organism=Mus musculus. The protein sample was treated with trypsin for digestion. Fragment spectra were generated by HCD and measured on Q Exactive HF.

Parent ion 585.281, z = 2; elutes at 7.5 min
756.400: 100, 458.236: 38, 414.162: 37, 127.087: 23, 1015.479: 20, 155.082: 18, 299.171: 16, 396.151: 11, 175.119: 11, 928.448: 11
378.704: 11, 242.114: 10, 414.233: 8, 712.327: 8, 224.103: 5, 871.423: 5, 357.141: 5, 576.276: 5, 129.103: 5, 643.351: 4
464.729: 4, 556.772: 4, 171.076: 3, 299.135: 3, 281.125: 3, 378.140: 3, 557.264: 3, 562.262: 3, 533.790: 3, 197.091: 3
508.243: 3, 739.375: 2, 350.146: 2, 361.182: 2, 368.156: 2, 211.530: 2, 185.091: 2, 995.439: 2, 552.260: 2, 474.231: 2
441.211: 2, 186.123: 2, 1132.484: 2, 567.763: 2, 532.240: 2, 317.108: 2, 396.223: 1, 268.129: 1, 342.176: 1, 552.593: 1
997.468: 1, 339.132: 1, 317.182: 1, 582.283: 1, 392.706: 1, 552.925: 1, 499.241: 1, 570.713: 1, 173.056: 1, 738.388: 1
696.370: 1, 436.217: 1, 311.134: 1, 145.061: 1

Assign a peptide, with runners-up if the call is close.
- GPSGDP[Oxidation]GKPGER | 0.90

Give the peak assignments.
ion	m/z
y1+	175.119
y3+	361.182
y4+	458.236
y6+	643.351
y7+	756.400
y7++	378.704
y8+	871.423
y8++	436.217
y9+	928.448
y9++	464.729
y10+	1015.479
y10++	508.243
y11++	556.772
b2+	155.082
b3+	242.114
b4+	299.135
b5+	414.162
b8+	712.327
b11+	995.439
y4-NH3+	441.211
y7-H2O+	738.388
y7-NH3+	739.375
y10-H2O+	997.468
y10-H2O++	499.241
b3-H2O+	224.103
b4-H2O+	281.125
b5-H2O+	396.151
a2+	127.087
prec-H2O++	576.276
int. SG	145.061
int. P[Oxidation]G	171.076
int. GD	173.056
int. PS	185.091
int. GK	186.123
int. P[Oxidation]GK	299.171
int. PSGD	357.141
int. P[Oxidation]GKP	396.223
int. P[Oxidation]GKPGE	582.283
y11++ 13C	557.264

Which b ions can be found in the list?
b2, b3, b4, b5, b8 and b11.

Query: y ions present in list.
y1, y3, y4, y6, y7, y8, y9, y10 and y11.

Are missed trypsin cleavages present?
No, none.

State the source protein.
Collagen alpha-2(I) chain (Col1a2, Q01149), residues 505 to 516.